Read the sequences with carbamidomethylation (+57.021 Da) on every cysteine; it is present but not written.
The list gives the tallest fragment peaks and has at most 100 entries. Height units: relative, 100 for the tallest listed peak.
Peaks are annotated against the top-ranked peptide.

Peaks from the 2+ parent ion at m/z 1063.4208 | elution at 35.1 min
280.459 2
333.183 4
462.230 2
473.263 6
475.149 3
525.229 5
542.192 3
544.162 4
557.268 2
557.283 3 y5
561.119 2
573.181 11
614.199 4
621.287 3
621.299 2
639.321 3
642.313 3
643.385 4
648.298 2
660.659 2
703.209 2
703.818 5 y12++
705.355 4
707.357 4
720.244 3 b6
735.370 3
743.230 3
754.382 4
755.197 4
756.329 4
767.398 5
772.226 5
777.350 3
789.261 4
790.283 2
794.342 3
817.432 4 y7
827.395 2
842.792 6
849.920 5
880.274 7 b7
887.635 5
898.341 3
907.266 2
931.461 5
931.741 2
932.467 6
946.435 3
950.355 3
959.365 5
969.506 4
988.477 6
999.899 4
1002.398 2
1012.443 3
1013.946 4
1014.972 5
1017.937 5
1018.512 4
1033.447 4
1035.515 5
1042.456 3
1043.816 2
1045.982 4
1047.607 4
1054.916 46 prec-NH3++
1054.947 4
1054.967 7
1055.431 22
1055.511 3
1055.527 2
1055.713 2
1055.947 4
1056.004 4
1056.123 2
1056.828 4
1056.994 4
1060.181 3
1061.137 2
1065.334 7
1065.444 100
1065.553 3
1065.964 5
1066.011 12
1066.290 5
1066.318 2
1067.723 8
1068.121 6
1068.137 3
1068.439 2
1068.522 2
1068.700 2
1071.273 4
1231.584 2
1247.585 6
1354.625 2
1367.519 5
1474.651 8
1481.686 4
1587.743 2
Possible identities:
1. QGCENMCPSMNLFSHGTR [uncertain, 50%]
2. none of these [uncertain, 50%]
Observed mass: 2124.827 Da

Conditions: Sample details: organism: Macaca fascicularis; material: sperm. The protein sample was treated with trypsin for digestion. Instrument for these spectra: timsTOF Pro.